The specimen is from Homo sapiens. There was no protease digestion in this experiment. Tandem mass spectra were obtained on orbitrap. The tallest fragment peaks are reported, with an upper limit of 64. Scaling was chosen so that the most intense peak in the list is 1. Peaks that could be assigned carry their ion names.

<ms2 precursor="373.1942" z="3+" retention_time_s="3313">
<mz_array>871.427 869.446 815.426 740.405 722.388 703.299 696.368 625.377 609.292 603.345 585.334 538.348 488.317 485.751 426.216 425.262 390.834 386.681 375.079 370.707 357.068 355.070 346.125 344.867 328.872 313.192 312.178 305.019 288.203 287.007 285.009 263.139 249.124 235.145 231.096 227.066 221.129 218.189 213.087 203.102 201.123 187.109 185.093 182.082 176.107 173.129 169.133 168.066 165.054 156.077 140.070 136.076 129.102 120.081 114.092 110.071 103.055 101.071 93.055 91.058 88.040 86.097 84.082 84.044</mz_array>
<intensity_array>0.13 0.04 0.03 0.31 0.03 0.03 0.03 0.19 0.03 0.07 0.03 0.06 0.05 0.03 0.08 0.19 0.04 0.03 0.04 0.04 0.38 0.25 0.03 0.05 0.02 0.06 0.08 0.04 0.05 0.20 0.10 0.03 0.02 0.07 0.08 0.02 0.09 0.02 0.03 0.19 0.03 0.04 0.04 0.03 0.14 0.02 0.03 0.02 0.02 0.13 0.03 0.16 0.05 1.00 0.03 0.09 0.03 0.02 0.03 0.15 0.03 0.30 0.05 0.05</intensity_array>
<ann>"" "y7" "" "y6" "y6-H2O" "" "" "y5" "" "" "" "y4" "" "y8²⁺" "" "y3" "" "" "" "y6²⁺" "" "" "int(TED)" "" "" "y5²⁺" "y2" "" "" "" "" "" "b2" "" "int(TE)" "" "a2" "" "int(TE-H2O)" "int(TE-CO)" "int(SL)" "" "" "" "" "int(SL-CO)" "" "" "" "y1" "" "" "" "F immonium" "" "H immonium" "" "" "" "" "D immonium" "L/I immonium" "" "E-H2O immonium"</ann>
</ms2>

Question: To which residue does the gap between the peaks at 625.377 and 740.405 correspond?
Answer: Gap: 115.028 | Match: aspartate (D) | Residue mass: 115.027

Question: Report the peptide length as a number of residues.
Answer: It contains 9 residues.

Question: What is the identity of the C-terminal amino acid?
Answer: H, histidine.

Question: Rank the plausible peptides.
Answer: FTEDSLLRH, probability 99%

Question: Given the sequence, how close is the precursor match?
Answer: Expected m/z 373.1927; deviation +3.9 ppm.

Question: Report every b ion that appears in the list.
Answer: b2.

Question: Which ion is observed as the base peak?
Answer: m/z 120.081 corresponds to F immonium, i.e. the immonium ion of phenylalanine.

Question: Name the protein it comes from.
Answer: DNA (cytosine-5)-methyltransferase 1 (DNMT1, P26358), residues 545 to 553.